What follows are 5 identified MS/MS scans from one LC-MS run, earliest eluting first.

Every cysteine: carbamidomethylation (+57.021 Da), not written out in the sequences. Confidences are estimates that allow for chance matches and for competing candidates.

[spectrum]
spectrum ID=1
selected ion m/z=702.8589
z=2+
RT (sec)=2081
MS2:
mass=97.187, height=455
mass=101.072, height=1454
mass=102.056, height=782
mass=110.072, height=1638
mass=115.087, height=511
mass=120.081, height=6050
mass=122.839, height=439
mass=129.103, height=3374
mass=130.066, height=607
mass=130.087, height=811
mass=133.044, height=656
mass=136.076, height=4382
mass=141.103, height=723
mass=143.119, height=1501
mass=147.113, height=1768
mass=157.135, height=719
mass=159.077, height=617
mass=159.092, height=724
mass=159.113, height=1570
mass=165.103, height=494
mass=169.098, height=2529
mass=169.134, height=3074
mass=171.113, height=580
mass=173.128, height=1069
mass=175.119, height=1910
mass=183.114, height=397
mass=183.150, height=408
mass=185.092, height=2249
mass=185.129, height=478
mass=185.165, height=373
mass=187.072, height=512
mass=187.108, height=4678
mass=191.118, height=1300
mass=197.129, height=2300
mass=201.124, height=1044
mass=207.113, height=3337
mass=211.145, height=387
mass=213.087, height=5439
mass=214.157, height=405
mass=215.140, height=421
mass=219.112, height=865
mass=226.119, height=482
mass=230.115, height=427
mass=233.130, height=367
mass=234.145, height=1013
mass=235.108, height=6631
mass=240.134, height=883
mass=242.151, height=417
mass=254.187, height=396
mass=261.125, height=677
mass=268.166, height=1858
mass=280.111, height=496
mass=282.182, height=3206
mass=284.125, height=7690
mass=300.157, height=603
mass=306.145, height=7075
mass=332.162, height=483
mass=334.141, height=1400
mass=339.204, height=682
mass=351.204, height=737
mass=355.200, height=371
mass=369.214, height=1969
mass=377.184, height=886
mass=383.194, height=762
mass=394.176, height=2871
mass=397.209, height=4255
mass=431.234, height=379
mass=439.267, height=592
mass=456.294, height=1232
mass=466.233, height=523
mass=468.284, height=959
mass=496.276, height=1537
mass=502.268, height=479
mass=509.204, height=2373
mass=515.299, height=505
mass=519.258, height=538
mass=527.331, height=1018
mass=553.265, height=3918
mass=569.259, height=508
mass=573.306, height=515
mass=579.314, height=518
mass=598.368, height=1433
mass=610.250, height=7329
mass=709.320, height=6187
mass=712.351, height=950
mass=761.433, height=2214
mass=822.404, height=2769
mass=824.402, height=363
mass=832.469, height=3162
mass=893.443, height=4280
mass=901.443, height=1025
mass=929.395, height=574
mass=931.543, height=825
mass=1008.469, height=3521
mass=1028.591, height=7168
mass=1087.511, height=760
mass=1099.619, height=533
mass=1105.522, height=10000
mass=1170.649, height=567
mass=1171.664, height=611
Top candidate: VSIPDALVTDCSK
Certainty: firm
Neutral mass: 1403.703 Da
Marked peaks: y1 +K at 147.11; y2 +S at 234.15; y3 +C at 394.18; y4 +D at 509.20; y5 +T at 610.25; y6 +V at 709.32; y7 +L at 822.40; y8 +A at 893.44; y9 +D at 1008.47; y10 +P at 1105.52; y10^2 at 553.27; b2 +VS at 187.11; y1-H2O at 129.10; y1-NH3 at 130.09; y10-H2O at 1087.51; b2-H2O at 169.10; b3-H2O at 282.18; a2 at 159.11; internal PDA at 284.13; internal DAL at 300.16; internal IPDA at 397.21; internal PDALV at 496.28; Imm-C(cam) at 133.04
Another precursor seems to contribute: AYAAPVAYAAPALR, charge 2, m/z 702.89; its peaks: y1 at 175.12; b2 at 235.11; b3 at 306.15; b4 at 377.18; y4 at 456.29; y5 at 527.33; b6 at 573.31; y6 at 598.37; y7 at 761.43; y8 at 832.47; y9 at 931.54; y10 at 1028.59

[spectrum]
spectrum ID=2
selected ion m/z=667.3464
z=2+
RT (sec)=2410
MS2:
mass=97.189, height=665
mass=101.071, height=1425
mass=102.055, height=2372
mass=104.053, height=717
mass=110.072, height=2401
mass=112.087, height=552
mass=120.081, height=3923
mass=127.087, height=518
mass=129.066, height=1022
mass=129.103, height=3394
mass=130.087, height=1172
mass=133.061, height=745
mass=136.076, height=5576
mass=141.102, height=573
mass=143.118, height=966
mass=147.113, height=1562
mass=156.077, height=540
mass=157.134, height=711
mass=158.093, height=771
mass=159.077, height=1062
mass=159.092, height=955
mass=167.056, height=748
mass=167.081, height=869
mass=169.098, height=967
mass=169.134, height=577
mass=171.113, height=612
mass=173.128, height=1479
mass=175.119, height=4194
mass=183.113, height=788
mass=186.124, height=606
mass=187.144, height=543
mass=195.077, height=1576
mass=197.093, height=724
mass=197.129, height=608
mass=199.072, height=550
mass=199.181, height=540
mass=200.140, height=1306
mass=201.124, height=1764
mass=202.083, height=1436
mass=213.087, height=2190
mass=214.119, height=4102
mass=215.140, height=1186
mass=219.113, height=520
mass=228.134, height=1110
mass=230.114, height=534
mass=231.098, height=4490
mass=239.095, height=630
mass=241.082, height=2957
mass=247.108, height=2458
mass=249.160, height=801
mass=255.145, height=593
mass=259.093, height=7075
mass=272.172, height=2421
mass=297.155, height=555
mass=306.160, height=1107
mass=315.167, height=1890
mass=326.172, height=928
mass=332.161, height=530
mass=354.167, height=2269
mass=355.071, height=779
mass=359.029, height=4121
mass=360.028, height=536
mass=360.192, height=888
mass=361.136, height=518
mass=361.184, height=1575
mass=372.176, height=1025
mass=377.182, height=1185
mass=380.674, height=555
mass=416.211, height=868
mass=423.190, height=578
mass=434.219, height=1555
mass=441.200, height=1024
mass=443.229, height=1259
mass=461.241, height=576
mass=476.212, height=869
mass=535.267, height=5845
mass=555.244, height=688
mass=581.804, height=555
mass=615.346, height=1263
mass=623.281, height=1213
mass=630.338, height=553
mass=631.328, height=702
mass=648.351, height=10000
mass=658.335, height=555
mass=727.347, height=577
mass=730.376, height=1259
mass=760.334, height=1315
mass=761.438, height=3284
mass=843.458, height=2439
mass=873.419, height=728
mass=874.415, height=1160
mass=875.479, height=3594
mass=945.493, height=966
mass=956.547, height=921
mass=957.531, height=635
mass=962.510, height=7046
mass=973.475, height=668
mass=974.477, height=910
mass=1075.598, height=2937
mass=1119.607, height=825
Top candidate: EELSNILTQMR
Certainty: firm
Neutral mass: 1332.678 Da
Marked peaks: y1 +R at 175.12; y2 +M at 306.16; y3 +Q at 434.22; y4 +T at 535.27; y5 +L at 648.35; y6 +I at 761.44; y7 +N at 875.48; y8 +S at 962.51; y9 +L at 1075.60; b2 +EE at 259.09; b3 +L at 372.18; y1-NH3 at 158.09; y3-H2O at 416.21; y5-H2O at 630.34; y5-NH3 at 631.33; y8-NH3 at 945.49; b2-H2O at 241.08; b3-H2O at 354.17; b4-H2O at 441.20; b5-H2O at 555.24; a1 at 102.06; a2 at 231.10; prec-H2O^2 at 658.34; internal LS-CO at 173.13; internal LS-H2O at 183.11; internal LT-CO at 187.14; internal LT-H2O at 197.13; internal NI-CO at 200.14; internal LS at 201.12; internal SN at 202.08; internal LT at 215.14; internal NI at 228.13; internal TQ at 230.11; internal LSN-H2O at 297.16; internal LSN at 315.17; Imm-Q at 101.07; Imm-M at 104.05; Imm-R-NH3 at 112.09

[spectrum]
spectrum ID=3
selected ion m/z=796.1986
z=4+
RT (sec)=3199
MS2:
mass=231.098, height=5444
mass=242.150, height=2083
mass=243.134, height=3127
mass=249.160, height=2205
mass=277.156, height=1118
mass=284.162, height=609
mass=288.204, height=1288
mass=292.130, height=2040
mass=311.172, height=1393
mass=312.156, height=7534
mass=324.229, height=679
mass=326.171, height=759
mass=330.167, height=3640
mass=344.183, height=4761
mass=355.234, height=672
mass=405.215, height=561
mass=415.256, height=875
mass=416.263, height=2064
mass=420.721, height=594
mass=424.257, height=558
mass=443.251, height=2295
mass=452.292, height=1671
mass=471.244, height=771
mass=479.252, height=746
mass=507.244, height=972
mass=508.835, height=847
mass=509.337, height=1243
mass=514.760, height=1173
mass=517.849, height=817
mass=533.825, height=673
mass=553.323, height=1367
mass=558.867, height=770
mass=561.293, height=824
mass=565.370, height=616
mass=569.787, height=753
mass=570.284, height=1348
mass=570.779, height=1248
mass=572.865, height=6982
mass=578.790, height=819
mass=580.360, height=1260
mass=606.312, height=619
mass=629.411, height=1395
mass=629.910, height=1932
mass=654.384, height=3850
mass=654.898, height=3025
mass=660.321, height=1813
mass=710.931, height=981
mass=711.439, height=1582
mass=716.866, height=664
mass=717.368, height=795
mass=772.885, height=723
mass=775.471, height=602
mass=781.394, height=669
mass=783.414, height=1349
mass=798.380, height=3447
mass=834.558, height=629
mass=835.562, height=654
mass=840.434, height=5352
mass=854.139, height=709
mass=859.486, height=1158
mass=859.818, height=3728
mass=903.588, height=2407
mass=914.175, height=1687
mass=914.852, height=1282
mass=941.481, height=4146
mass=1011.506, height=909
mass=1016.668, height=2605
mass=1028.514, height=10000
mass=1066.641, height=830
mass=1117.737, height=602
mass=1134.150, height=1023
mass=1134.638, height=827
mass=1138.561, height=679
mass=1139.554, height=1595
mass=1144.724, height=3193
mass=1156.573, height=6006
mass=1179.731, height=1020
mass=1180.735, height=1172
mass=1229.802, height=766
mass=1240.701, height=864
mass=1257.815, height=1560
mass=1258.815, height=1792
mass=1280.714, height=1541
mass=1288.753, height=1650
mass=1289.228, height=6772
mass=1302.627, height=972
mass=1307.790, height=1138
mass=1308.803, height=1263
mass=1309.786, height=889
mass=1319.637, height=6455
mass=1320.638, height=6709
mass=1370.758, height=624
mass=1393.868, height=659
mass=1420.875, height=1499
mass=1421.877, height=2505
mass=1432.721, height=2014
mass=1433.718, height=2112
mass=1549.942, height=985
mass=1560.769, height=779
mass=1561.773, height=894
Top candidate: VTELYPNVLRPLLIQIYQSTGETHQIR
Certainty: firm
Neutral mass: 3180.765 Da
Marked peaks: y2 +IR at 288.20; y3 +Q at 416.26; y4 +H at 553.32; y6 +ET at 783.41; y7 +G at 840.43; y7^2 at 420.72; y8 +T at 941.48; y8^2 at 471.24; y9 +S at 1028.51; y9^2 at 514.76; y10 +Q at 1156.57; y10^2 at 578.79; y11 +Y at 1319.64; y11^2 at 660.32; y12 +I at 1432.72; y12^2 at 716.87; y13 +Q at 1560.77; y22^3 at 859.49; b3 +VTE at 330.17; b4 +L at 443.25; b5 +Y at 606.31; y10-H2O at 1138.56; y10-NH3 at 1139.55; y10-H2O^2 at 569.79; b3-H2O at 312.16; a4 at 415.26; internal PNV at 311.17; internal PLL at 324.23; internal TEL-H2O at 326.17; internal TEL at 344.18; internal LIQ at 355.23; internal QIY at 405.22; internal PNVL at 424.26; internal TELY at 507.24; internal PLLIQ at 565.37; internal PNVLR at 580.36; y12^2 iso1 at 717.37; y11 iso1 at 1320.64; y12 iso1 at 1433.72; y13 iso1 at 1561.77

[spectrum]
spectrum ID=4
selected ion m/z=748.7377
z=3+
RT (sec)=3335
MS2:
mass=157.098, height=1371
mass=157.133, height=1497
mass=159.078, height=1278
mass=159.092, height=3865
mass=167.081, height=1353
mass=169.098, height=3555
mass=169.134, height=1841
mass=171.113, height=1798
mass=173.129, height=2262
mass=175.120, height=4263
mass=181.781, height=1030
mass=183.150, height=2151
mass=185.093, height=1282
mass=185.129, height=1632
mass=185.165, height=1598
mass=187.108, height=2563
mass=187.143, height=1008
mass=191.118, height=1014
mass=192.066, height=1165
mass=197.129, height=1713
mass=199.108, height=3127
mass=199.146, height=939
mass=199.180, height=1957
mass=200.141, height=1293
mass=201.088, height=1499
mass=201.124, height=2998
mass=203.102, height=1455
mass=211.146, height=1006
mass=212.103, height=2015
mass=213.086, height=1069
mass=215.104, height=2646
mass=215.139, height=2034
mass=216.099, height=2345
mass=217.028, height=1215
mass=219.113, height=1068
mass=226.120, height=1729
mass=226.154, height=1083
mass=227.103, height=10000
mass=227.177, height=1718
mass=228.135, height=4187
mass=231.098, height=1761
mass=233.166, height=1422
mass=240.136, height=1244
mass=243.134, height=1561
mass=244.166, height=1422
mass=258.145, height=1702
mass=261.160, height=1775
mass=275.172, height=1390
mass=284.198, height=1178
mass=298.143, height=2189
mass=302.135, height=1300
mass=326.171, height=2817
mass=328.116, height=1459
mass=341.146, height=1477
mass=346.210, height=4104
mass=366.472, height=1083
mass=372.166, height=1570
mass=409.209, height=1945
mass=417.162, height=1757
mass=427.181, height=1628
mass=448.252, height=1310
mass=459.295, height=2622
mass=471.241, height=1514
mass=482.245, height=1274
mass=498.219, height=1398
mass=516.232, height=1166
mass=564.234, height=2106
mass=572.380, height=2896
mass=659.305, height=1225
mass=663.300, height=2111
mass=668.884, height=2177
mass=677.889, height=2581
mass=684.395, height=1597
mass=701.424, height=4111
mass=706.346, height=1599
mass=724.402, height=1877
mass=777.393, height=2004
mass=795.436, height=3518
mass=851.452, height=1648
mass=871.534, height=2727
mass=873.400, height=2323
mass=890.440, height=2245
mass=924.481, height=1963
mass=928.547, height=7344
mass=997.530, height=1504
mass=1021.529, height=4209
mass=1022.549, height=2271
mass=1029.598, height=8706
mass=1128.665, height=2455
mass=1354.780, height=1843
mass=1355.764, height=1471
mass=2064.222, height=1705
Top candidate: VDTEAFLNPEVTGGIELLAQK
Certainty: firm
Neutral mass: 2243.191 Da
Marked peaks: y2 +QK at 275.17; y3 +A at 346.21; y4 +L at 459.30; y5 +L at 572.38; y6 +E at 701.42; y8 +GI at 871.53; y9 +G at 928.55; y10 +T at 1029.60; y11 +V at 1128.67; y13 +PE at 1354.78; y13^2 at 677.89; b2 +VD at 215.10; b5 +TEA at 516.23; b6 +F at 663.30; b8 +LN at 890.44; y2-NH3 at 258.15; y6-NH3 at 684.40; y13-H2O^2 at 668.88; b3-H2O at 298.14; b4-H2O at 427.18; b5-H2O at 498.22; b8-NH3 at 873.40; a2 at 187.11; internal TGG at 216.10; internal GGI at 228.14; internal TEA at 302.14; internal PEV at 326.17; internal NPE at 341.15; internal DTEA at 417.16

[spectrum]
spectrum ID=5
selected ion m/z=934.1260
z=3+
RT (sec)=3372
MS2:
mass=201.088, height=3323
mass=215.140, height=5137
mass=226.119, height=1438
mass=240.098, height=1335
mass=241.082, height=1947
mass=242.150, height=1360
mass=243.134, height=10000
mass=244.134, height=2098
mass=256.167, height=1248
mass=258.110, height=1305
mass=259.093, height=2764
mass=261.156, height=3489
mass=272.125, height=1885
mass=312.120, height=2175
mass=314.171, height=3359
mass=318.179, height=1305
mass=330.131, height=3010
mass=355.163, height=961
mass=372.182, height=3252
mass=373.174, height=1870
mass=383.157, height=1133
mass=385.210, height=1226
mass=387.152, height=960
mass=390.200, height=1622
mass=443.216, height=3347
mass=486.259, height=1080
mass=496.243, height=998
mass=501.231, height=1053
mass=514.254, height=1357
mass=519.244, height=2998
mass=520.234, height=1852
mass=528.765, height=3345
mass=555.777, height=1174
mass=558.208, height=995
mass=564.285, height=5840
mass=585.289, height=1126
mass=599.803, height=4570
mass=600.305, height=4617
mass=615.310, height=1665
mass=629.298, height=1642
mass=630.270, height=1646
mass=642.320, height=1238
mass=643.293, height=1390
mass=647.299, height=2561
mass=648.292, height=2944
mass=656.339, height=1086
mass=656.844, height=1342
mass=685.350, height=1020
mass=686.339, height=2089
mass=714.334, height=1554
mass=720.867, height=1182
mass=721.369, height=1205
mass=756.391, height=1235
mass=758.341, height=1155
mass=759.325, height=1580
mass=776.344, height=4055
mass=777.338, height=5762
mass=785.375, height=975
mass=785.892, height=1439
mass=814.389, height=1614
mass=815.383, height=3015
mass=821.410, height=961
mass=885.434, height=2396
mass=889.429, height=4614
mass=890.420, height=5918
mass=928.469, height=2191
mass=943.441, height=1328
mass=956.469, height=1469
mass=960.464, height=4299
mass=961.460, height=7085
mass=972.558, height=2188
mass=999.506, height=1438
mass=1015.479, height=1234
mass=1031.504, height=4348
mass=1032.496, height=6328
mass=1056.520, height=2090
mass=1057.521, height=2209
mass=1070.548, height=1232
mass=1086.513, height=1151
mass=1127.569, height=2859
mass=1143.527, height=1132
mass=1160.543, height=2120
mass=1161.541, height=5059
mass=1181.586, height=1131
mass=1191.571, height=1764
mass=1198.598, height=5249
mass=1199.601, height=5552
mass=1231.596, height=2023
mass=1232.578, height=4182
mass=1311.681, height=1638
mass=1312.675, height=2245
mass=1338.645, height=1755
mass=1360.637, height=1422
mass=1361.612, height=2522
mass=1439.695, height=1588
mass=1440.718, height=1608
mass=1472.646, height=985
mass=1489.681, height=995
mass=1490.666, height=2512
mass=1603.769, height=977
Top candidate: LEAEKDELQAALEEAEAALEQEENK
Certainty: firm
Neutral mass: 2799.356 Da
Marked peaks: y2 +NK at 261.16; y3 +E at 390.20; y4 +E at 519.24; y5 +Q at 647.30; y6 +E at 776.34; y7 +L at 889.43; y8 +A at 960.46; y9 +A at 1031.50; y10 +E at 1160.54; y11 +A at 1231.60; y12 +E at 1360.64; y13 +E at 1489.68; b2 +LE at 243.13; b3 +A at 314.17; b4 +E at 443.22; b6 +KD at 686.34; b7 +E at 815.38; b8 +L at 928.47; b9 +Q at 1056.52; b9^2 at 528.77; b10 +A at 1127.57; b10^2 at 564.29; b11 +A at 1198.60; b11^2 at 599.80; b12 +L at 1311.68; b12^2 at 656.34; b13 +E at 1440.72; b13^2 at 720.87; b14^2 +E at 785.38; b16^2 +AE at 885.43; b18^2 +AA at 956.47; y2-NH3 at 244.13; y3-NH3 at 373.17; y4-H2O at 501.23; y5-H2O at 629.30; y5-NH3 at 630.27; y6-H2O at 758.34; y6-NH3 at 759.33; y8-NH3 at 943.44; y10-NH3 at 1143.53; y13-NH3 at 1472.65; b10-NH3^2 at 555.78; b11-NH3 at 1181.59; a2 at 215.14; internal EA at 201.09; internal EQ-H2O at 240.10; internal EE-H2O at 241.08; internal LQ at 242.15; internal AAL at 256.17; internal EQ at 258.11; internal EE at 259.09; internal AEA at 272.13; internal EAE-H2O at 312.12; internal EAE at 330.13; internal AALE at 385.21; internal EQE at 387.15; internal KDEL at 486.26; b11^2 iso1 at 600.31; b12^2 iso1 at 656.84; b13^2 iso1 at 721.37; b9 iso1 at 1057.52; b11 iso1 at 1199.60; b12 iso1 at 1312.68

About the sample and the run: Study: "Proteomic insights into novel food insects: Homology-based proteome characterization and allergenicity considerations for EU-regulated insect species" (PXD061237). Recorded for this sample: material: dried whole insect powder. The proteins had been digested by trypsin. Recorded on Q Exactive HF.